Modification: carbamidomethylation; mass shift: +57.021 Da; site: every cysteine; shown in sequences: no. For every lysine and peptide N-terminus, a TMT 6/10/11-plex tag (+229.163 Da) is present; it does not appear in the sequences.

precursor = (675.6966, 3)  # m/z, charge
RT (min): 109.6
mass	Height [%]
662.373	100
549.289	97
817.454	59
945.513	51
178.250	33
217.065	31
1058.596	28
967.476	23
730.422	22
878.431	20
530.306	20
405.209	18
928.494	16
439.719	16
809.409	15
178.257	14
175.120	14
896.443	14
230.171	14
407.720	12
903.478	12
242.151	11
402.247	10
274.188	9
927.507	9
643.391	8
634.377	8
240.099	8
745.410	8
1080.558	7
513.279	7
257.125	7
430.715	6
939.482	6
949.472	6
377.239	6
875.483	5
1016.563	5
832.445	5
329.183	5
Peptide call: FGDIM[Oxidation]SAIQSSIQQVR (prob. 99%)
PTMs: oxidation on M5
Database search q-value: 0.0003
From protein: Methyl-accepting chemotaxis sensory transducer (Dhaf_4393, B8FVJ6)
Location: 363-378
Peak identities: 662.373 -> b4; 549.289 -> b3; 817.454 -> y7; 945.513 -> y8; 1058.596 -> y9; 967.476 -> b7; 730.422 -> y6; 878.431 -> b6-H2O; 530.306 -> y4; 928.494 -> y8-NH3; 809.409 -> b5; 175.120 -> y1; 896.443 -> b6; 230.171 -> whole tag; 903.478 -> b7-CH4SO; 242.151 -> internal IQ; 402.247 -> y3; 274.188 -> y2; 927.507 -> y8-H2O; 643.391 -> y5; 634.377 -> a4; 745.410 -> b5-CH4SO; 1080.558 -> b8; 513.279 -> y4-NH3; 257.125 -> internal QQ; 939.482 -> a7; 949.472 -> b7-H2O; 377.239 -> b1; 1016.563 -> b8-CH4SO; 832.445 -> b6-CH4SO; 329.183 -> internal IQS

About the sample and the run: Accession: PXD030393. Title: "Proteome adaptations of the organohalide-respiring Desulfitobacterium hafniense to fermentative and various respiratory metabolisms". The specimen is from Desulfitobacterium hafniense DCB-2. Recorded for this sample: strain: DCB-2; material: cells; extract: OFF-Gel peptide fraction; fraction: 03. Digestion of the proteins employed trypsin. For these measurements the instrument was Orbitrap Fusion Lumos and fragmentation was done by HCD.